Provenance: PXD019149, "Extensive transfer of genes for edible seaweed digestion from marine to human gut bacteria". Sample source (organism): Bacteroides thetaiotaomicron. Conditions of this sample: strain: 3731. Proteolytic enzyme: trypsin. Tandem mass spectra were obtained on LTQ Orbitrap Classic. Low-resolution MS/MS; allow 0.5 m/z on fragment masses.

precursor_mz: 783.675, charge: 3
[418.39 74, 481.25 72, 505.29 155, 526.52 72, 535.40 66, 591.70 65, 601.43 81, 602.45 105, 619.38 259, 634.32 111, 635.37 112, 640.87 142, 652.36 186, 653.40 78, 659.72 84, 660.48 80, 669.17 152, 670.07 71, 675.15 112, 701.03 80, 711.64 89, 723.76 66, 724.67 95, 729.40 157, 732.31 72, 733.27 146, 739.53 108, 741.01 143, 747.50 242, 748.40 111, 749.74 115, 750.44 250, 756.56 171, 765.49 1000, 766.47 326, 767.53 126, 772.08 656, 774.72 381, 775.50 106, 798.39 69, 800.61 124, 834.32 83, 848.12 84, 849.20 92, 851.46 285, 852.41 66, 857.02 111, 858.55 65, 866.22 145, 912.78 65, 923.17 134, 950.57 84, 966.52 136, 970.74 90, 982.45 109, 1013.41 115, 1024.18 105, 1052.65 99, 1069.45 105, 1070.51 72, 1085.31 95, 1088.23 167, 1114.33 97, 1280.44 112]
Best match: DEFDQYSKPAVSMTMNSDGAR
Estimated probability: 0.99
Modifications: none
Chemical formula: C97H149N27O37S2
Theoretical neutral mass: 2348.0049 Da
Matched intensity: 35%
Cleavages seen: 13 of 20
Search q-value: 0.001
Observed mass: 2348.003 Da
Order not fixed by the main ion series: D1-Q5, S7-K8, P9-V11
Peak labels:
  418.39 y4+
  505.29 y5+
  619.38 y6+
  851.46 y8+
  982.45 y9+
  1069.45 y10+
  535.40 y10++
  669.17 y13++
  635.37 b5+
  798.39 b6+
  1013.41 b8+
  640.87 b11++
  800.61 b14++
  866.22 b15++
  923.17 b16++
  966.52 b17++
  1024.18 b18++
  1052.65 b19++
  1088.23 b20++
  732.31 y7-H2O+
  526.52 y10-H2O++
  741.01 b13-H2O++
  857.02 b15-H2O++
  733.27 y14++ or y7-NH3+
  852.41 y8+ isotope
  1070.51 y10+ isotope